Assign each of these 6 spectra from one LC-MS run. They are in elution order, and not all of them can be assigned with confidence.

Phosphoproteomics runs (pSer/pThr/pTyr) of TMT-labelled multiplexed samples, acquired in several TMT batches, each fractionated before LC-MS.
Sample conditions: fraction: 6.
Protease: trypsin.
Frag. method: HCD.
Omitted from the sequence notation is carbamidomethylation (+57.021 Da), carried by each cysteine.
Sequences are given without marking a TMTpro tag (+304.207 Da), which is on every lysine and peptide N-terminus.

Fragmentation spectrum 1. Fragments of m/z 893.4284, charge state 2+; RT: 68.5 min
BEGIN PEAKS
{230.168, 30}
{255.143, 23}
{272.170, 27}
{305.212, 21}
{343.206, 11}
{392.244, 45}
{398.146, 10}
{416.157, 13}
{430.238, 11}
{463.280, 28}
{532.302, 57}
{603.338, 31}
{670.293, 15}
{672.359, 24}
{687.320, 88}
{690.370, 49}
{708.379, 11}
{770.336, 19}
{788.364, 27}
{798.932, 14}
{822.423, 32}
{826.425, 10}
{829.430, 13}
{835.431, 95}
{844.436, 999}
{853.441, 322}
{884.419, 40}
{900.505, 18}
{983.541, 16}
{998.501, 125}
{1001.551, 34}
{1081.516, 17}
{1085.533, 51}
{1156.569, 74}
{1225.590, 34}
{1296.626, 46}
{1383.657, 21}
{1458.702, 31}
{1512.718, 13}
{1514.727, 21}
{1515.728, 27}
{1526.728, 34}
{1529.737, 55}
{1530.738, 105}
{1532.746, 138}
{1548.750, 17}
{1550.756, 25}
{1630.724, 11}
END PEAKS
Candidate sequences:
* SAS[Phospho]ASPLTPCSAPR (prob. 99%)
Elemental formula: C65[13C]7H122N19[15N]2O27PS; Intensity explained: 64%; Backbone bonds with an ion: 10 of 13; Neutral mass: 1784.842 Da; Residues whose order the peaks leave open: P6-L7, P9-C10, P13-R14
Peak annotations: y2-NH3+ (255.143), y2+ (272.170), cleaved tag (305.212), y3+ (343.206), b1+ (392.244), int(PCSA) (416.157), y4+ (430.238), b2+ (463.280), b3-H3PO4+ (532.302), b4-H3PO4+ (603.338), y6-NH3+ (670.293), y6+ (687.320), b5-H3PO4+ (690.370), b5-H2O+ (770.336), y7+ (788.364), p-H3PO4++ (844.436), p-H2O++ (884.419), b7-H3PO4+ (900.505), y9+ (998.501), b8-H3PO4+ (1001.551), b8-H2O+ (1081.516), y10+ (1085.533), y11+ (1156.569), y12-H3PO4+ (1225.590), y13-H3PO4+ (1296.626)

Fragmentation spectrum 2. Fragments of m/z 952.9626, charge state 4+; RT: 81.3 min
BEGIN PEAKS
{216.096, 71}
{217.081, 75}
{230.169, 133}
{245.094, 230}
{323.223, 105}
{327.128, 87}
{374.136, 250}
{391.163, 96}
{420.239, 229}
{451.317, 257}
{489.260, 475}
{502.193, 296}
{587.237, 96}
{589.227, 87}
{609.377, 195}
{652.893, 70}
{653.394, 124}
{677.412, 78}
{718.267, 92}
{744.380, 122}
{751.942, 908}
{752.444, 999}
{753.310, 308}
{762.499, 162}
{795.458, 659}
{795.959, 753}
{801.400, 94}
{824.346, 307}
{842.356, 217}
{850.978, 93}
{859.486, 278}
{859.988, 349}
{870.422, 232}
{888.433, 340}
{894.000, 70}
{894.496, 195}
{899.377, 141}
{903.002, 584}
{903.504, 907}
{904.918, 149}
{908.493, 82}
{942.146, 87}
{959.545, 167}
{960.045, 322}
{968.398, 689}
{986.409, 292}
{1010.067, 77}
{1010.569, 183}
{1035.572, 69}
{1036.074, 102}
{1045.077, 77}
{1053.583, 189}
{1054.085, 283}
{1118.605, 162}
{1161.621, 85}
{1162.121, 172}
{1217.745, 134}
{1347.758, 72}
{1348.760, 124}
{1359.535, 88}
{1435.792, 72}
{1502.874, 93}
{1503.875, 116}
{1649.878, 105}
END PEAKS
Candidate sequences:
* DS[Phospho]PSAGSPM[Oxidation]EQSESTLSQSPTSPTTRPTLK (prob. 99%)
Elemental formula: C143[13C]14H261N38[15N]4O62PS; Intensity explained: 87%; Backbone bonds with an ion: 18 of 29; Neutral mass: 3807.821 Da; Residues whose order the peaks leave open: P3-A5, P8-E10, S12-E13, P20-T21, P23-R26, P27-L29
Peak annotations: int(QS) (216.096), int(SE) (217.081), int(PM[Oxidation]) (245.094), int(PM[Oxidation]E) (374.136), b1+ (420.239), y1+ (451.317), b2-H3PO4+ (489.260), int(PM[Oxidation]EQ) (502.193), b2+ (587.237), int(PM[Oxidation]EQS) (589.227), y8++ (609.377), y9++ (652.893), int(PM[Oxidation]EQSE) (718.267), b5-H3PO4+ (744.380), y11++ (751.942), y11++ isotope (752.444), b4-H2O+ (753.310), y4+ (762.499), y12++ (795.458), y12++ isotope (795.959), b6-H3PO4+ (801.400), b5-H2O+ (824.346), b5+ (842.356), y13-NH3++ (850.978), y13++ (859.486), y13++ isotope (859.988), b7-H3PO4+ (888.433), y14-H2O++ (894.000), y14-NH3++ (894.496), b6+ (899.377), y14++ (903.002), y14++ isotope (903.504), y15++ (959.545), y15++ isotope (960.045), b7-H2O+ (968.398), b7+ (986.409), y16++ (1010.067), y16++ isotope (1010.569), y17-NH3++ (1045.077), y17++ (1053.583), y17++ isotope (1054.085), y19++ (1161.621), y19++ isotope (1162.121), y8+ (1217.745), b10+ (1359.535), y11+ (1502.874), y11+ isotope (1503.875)

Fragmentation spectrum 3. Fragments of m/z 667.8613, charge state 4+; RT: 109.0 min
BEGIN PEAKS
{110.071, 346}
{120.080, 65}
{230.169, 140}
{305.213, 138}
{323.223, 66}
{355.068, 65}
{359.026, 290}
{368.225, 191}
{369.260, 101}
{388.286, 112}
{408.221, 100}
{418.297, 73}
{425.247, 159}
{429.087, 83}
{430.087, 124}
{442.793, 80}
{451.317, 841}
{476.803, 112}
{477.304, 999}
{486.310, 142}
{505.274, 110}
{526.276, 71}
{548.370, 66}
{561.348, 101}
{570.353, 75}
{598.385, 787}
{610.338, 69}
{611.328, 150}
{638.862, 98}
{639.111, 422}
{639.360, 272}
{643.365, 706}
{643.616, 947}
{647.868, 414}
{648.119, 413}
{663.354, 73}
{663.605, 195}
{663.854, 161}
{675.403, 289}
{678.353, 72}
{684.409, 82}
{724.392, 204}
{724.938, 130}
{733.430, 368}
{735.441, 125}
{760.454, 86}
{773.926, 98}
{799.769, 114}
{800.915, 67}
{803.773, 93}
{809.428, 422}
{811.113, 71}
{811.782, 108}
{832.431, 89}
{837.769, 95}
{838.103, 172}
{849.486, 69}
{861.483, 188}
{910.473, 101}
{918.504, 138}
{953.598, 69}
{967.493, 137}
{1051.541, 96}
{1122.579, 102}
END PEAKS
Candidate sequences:
* KFS[Phospho]PALDVASDNHFK (prob. 99%)
Elemental formula: C100[13C]21H190N23[15N]6O35P; Intensity explained: 66%; Backbone bonds with an ion: 11 of 14; Neutral mass: 2667.416 Da; Residues whose order the peaks leave open: P4-A5, L6-D7, S10-D11
Peak annotations: immonium H (110.071), immonium F (120.080), cleaved tag (305.213), y3++ (368.225), b1++ (369.260), y4++ (425.247), b2++ (442.793), y1+ (451.317), b3-H3PO4++ (477.304), y6++ (526.276), b5-H3PO4++ (561.348), y2+ (598.385), b5++ (610.338), y8++ (611.328), p-H3PO4++++ (643.365), p-H3PO4++++ isotope (643.616), p-H2O++++ (663.354), p-NH3++++ (663.605), p-NH3++++ isotope (663.854), b7-H3PO4++ (675.403), b7++ (724.392), b8-H3PO4++ (724.938), y3+ (735.441), b9-H3PO4++ (760.454), b8++ (773.926), y12-NH3++ (800.915), y12++ (809.428), y4+ (849.486), b11-H3PO4++ (861.483), b11++ (910.473), b12-H3PO4++ (918.504), b3-H3PO4+ (953.598), b12++ (967.493), y6+ (1051.541), y7+ (1122.579)

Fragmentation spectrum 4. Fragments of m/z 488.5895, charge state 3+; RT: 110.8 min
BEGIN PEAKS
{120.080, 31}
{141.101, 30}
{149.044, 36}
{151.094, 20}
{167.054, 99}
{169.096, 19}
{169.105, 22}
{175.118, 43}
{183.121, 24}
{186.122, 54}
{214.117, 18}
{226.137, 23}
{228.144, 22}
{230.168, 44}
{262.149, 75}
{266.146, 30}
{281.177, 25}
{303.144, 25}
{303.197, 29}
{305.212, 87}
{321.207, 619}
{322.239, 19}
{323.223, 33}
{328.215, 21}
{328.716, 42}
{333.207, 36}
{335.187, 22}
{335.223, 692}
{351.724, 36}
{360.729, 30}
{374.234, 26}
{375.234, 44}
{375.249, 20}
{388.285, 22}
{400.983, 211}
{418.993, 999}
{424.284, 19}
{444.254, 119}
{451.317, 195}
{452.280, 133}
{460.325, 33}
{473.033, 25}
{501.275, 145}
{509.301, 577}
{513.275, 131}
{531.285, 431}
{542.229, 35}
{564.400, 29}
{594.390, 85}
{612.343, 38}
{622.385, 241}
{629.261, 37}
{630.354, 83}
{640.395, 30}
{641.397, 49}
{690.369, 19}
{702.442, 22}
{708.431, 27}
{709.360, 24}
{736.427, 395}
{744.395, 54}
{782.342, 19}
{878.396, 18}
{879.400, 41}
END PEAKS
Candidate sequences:
* FGLNVSS[Phospho]ISR (prob. 98%)
Elemental formula: C55[13C]7H104N15[15N]2O21P; Intensity explained: 38%; Backbone bonds with an ion: 9 of 9; Neutral mass: 1462.747 Da; Residues whose order the peaks leave open: none
Peak annotations: immonium F (120.080), y1+ (175.118), y2+ (262.149), y5-H3PO4++ (266.146), cleaved tag (305.212), y3+ (375.234), a1+ (424.284), y4-H3PO4+ (444.254), b1+ (452.280), b2+ (509.301), y5-H3PO4+ (531.285), y4+ (542.229), a3+ (594.390), b3+ (622.385), y5+ (629.261), y6-H3PO4+ (630.354), a4+ (708.431), b4+ (736.427), y7-H3PO4+ (744.395)

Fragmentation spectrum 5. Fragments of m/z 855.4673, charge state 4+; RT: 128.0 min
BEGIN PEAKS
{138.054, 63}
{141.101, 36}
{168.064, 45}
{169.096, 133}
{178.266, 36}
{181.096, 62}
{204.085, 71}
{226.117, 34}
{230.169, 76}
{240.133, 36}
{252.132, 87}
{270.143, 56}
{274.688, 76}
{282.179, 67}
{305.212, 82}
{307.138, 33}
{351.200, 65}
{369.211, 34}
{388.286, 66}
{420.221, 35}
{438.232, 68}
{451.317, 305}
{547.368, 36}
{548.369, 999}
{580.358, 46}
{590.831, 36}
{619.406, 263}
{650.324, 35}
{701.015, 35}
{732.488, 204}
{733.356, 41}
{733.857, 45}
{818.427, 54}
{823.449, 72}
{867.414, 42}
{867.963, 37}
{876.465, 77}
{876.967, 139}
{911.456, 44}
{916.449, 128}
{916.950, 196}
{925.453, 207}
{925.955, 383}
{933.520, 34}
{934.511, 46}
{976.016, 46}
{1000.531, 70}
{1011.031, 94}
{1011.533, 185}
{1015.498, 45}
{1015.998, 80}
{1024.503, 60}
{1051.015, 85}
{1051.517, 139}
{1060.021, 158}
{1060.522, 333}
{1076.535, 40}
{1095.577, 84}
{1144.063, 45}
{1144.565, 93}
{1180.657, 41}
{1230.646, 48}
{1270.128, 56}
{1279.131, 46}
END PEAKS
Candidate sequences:
* QEAGQIS[Phospho]PNRPTSVPTAPALSSIIAPK (prob. 85%)
Elemental formula: C135[13C]14H251N36[15N]4O48P; Intensity explained: 80%; Backbone bonds with an ion: 10 of 26; Neutral mass: 3417.840 Da; Residues whose order the peaks leave open: Q1-Q5, I6-R10, P11-V14, P15-T16, P18-A19, L20-I23
Peak annotations: int(AP-CO) (141.101), int(AP) (169.096), int(APA) (240.133), int(PTA-H2O) (252.132), int(PTA) (270.143), y2++ (274.688), int(PAL) (282.179), cleaved tag (305.212), int(VPTA) (369.211), int(PTAPA) (438.232), y1+ (451.317), y2+ (548.369), y3+ (619.406), y4+ (732.488), b10++ (733.356), b10++ isotope (733.857), b5+ (818.427), b13-NH3++ (867.414), b14-H3PO4++ (876.465), b14-H3PO4++ isotope (876.967), b14-H2O++ (916.449), b14-H2O++ isotope (916.950), b14++ (925.453), b14++ isotope (925.955), b7-H3PO4+ (1000.531), b17-H3PO4++ (1011.031), b17-H3PO4++ isotope (1011.533), b16-H2O++ (1015.498), b16-NH3++ (1015.998), b16++ (1024.503), b17-H2O++ (1051.015), b17-NH3++ (1051.517), b17++ (1060.021), b17++ isotope (1060.522), b19++ (1144.063), b19++ isotope (1144.565), b22-NH3++ (1279.131)

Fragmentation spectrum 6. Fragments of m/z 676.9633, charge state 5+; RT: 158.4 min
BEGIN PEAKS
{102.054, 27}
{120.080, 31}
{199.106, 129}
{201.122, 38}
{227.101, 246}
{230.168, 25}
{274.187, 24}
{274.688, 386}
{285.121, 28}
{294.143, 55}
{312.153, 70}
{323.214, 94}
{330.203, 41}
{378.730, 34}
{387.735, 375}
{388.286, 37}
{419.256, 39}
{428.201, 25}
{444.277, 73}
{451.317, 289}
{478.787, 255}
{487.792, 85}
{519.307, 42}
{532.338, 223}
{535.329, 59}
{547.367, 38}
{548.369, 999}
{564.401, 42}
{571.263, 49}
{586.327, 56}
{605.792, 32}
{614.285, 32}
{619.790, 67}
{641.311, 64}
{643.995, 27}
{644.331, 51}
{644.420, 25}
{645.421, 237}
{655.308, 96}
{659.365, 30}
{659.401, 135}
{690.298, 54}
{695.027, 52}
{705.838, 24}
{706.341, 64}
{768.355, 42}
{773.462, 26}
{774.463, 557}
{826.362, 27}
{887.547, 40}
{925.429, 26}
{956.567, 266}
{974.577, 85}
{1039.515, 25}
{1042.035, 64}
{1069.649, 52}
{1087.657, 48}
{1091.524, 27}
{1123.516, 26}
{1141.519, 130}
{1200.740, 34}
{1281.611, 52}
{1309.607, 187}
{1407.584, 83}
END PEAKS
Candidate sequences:
* NLIELSLLPSDTGRPDVFS[Phospho]PAPEPK (prob. 65%)
* NLIELSLLPS[Phospho]DTGRPDVFSPAPEPK (prob. 15%)
* NLIELSLLPSDT[Phospho]GRPDVFSPAPEPK (prob. 5%)
Too few site-determining ions to place the modification firmly.
Neutral mass: 3379.780 Da
Peak annotations under the best match: immonium E (102.054), immonium F (120.080), int(PE-CO) (199.106), int(LS) (201.122), int(PE) (227.101), y2++ (274.688), int(PDV) (312.153), y3-H2O++ (330.203), y4-H2O++ (378.730), y4++ (387.735), b1+ (419.256), y1+ (451.317), b2+ (532.338), y2+ (548.369), int(PSDTGR) (614.285), b3+ (645.421), y3-H2O+ (659.401), b4+ (774.463), b5+ (887.547), b6-H2O+ (956.567), b6+ (974.577), y17-H3PO4++ (1042.035), b7-H2O+ (1069.649), b7+ (1087.657), b8+ (1200.740)